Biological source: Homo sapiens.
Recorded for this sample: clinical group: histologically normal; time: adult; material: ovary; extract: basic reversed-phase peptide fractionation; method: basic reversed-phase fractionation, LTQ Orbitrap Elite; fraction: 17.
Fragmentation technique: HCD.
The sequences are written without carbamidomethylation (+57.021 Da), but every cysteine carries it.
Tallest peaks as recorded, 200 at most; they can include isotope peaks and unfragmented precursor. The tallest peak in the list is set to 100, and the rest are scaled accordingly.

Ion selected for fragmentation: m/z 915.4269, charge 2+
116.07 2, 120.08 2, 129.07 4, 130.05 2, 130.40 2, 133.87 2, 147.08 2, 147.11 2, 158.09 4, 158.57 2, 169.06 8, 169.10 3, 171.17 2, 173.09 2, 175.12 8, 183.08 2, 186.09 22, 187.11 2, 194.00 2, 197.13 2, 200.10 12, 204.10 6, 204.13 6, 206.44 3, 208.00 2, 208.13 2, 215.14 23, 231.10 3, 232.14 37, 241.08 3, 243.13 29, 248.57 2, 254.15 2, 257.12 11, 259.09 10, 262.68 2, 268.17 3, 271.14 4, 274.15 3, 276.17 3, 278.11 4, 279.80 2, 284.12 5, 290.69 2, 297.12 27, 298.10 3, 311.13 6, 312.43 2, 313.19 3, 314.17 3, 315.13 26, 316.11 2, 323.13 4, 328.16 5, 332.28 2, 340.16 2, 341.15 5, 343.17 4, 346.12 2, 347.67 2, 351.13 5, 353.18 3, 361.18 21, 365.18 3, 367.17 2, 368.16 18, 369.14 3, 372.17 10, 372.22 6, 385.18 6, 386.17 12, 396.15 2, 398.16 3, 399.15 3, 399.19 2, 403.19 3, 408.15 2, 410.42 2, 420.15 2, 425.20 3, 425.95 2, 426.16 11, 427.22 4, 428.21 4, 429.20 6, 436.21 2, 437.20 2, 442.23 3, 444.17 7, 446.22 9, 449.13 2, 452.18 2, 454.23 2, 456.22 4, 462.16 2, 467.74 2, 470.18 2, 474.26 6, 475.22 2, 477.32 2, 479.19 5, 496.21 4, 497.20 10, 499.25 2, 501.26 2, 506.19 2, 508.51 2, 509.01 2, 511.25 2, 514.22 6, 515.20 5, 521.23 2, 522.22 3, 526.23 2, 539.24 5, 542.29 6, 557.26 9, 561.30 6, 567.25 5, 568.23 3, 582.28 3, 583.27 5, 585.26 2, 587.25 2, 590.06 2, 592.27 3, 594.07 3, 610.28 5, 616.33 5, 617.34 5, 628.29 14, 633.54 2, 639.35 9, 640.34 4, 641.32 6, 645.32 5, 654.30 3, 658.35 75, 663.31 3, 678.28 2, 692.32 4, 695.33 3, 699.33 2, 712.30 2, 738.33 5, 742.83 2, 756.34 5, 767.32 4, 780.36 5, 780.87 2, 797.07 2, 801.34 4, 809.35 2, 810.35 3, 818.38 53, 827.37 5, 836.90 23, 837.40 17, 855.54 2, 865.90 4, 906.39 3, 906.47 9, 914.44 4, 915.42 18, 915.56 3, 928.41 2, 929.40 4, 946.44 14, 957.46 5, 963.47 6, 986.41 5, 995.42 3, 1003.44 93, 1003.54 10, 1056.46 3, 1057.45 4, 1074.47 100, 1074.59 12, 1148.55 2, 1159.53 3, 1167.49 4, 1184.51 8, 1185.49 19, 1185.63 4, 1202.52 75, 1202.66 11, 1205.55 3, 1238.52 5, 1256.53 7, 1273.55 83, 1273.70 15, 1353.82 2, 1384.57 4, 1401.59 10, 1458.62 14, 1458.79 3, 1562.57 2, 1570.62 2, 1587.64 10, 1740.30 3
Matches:
  LEEGQAQAGQCPSLEGR 99%
Error: +1.0 ppm
Bond coverage: 14 of 16
From protein: EMILIN-1 (EMILIN1, Q9Y6C2)
Observed mass: 1828.839 Da
Residues whose order the peaks leave open: L1-E2, A8-G9
Fragment assignments: y6 = 658.35; y7 = 818.38; y2 = 232.14; b2 = 243.13; EGQ-H2O internal = 297.12; EGQ internal = 315.13; a2 = 215.14; y3 = 361.18; precursor++ = 915.42; b6 = 628.29; y8 = 946.44; EGQA internal = 386.17; GQA internal = 257.12; b3 = 372.17; b5 = 557.26; y1 = 175.12; EEGQ internal = 444.17; GQAQ internal = 385.18; y4 = 474.26; b4 = 429.20; y5 = 561.30; y6-NH3 = 641.32; b6-H2O = 610.28; b5-H2O = 539.24; b7 = 756.34; b7-H2O = 738.33; QAQ internal = 328.16; y6-H2O = 640.34; AQA internal = 271.14; y3-H2O = 343.17; PSLE internal = 427.22; y1-NH3 = 158.09; y13-H2O++ = 692.32; EEG-H2O internal = 298.10; b8-NH3 = 810.35; EEG internal = 316.11; GQC internal = 346.12